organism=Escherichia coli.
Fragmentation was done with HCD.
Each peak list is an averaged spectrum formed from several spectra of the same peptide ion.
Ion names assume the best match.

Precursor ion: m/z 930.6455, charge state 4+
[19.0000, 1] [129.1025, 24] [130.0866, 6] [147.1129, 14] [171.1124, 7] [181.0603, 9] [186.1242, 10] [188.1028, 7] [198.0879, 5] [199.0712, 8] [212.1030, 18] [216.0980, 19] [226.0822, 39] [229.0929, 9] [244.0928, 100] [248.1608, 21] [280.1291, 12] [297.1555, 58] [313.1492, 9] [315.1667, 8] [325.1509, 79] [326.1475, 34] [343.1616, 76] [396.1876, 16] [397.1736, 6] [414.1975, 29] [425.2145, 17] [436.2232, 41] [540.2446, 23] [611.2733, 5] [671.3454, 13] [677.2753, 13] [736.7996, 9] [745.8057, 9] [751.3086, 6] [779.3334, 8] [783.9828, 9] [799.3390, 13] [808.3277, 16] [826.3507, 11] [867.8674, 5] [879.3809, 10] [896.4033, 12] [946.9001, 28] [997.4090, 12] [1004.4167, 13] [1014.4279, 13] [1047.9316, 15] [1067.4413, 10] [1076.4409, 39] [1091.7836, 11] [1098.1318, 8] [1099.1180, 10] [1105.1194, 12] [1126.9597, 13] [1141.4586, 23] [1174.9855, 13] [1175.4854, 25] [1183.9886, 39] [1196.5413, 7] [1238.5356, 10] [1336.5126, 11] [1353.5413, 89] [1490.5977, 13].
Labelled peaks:
m/z 147.1129: y(1)
m/z 248.1608: y(2)
m/z 436.2232: y(4)
m/z 779.3334: y(7)
m/z 997.4090: y(9)
m/z 1141.4586: y(11)
m/z 1353.5413: y(13)
m/z 677.2753: y(13)^2+
m/z 1490.5977: y(14)
m/z 745.8057: y(14)^2+
m/z 867.8674: y(16)^2+
m/z 946.9001: y(18)^2+
m/z 1004.4167: y(19)^2+
m/z 1047.9316: y(20)^2+
m/z 1076.4409: y(21)^2+
m/z 1126.9597: y(22)^2+
m/z 244.0928: b(2)
m/z 343.1616: b(3)
m/z 414.1975: b(4)
m/z 129.1025: y(1)-H2O
m/z 130.0866: y(1)-NH3
m/z 1336.5126: y(13)-NH3
m/z 736.7996: y(14)-H2O^2+
m/z 226.0822: b(2)-H2O
m/z 325.1509: b(3)-H2O
m/z 396.1876: b(4)-H2O
m/z 397.1736: b(4)-NH3
m/z 216.0980: a(2)
m/z 315.1667: a(3)
m/z 171.1124: internal VA
m/z 229.0929: internal NN
First choice: ENVAP[Oxidation]NNVDNNGVNTGSDGTMLHPDGSSMNNDGMTK
Confidence in the match: 0.90
PTMs: oxidation on P5
Formula: C145H231N47O62S3
Theoretical neutral mass: 3718.5530 Da